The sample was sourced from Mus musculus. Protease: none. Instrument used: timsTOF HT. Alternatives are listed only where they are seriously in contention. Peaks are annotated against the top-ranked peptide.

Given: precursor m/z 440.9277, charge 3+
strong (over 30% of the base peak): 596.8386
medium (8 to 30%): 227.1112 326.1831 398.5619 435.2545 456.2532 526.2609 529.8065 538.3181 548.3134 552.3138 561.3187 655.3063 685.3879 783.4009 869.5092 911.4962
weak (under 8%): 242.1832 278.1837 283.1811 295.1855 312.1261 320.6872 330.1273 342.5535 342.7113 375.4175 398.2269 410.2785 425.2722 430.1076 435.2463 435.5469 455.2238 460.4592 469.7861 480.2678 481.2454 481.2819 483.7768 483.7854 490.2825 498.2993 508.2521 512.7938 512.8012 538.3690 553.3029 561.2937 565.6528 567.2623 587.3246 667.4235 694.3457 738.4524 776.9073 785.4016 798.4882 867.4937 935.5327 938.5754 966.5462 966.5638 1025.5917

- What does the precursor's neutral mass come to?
  First m/z − 1.00728, then × 3: 1319.761 Da.

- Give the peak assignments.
  227.11	y2
326.18	y3
330.13	EAE internal
398.23	y11^3
410.28	b4
435.25	p-NH3^3
455.22	y4
456.25	y8^2
498.30	b9^2
508.25	y5-H2O
512.79	y9^2
526.26	y5
538.37	b5
548.31	y10^2
596.84	y11^2
655.31	y6
783.40	y7
911.50	y8

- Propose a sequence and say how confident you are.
    KPAIKKEAEVHA (prob. 0.99)